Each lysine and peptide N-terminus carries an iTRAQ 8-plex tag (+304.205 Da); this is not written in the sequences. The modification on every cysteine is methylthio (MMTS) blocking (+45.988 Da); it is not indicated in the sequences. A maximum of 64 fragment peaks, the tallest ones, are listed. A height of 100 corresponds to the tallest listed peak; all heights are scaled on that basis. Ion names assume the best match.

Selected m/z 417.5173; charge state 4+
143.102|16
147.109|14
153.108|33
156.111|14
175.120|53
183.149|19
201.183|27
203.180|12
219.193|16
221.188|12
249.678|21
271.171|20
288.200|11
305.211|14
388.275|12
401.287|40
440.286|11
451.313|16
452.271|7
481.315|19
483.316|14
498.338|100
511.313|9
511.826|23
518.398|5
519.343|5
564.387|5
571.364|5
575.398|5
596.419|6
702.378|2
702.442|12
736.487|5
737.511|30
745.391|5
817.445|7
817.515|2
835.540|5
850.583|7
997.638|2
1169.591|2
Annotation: 175.120 is y1; 288.200 is y2; 401.287 is y3; 498.338 is y4; 249.678 is y4++; 702.442 is y6; 817.445 is y7; 737.511 is b1; 850.583 is b2; 483.316 is b3++; 511.826 is b4++; 271.171 is y2-NH3; 481.315 is y4-NH3; 305.211 is whole tag
Best hit: KLDGFPLLR, 99%
Modifications: only the fixed ones
Elemental formula: C64[13C]14H131N19[15N]2O18
Calculated monoisotopic mass: 1666.0391 Da
Mass error: +0.6 ppm
Bonds covered: 8 of 8
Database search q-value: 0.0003
Source protein: U2 small nuclear ribonucleoprotein A' (SNRPA1, P09661)
Precursor neutral mass: 1666.040 Da
Order not fixed by the main ion series: none

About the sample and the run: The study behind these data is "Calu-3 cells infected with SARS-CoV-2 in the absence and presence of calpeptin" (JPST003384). The origin of the sample is Homo sapiens. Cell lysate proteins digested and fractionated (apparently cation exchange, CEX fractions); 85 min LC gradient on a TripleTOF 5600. Cleaved with trypsin. The instrument in this experiment was TripleTOF 5600.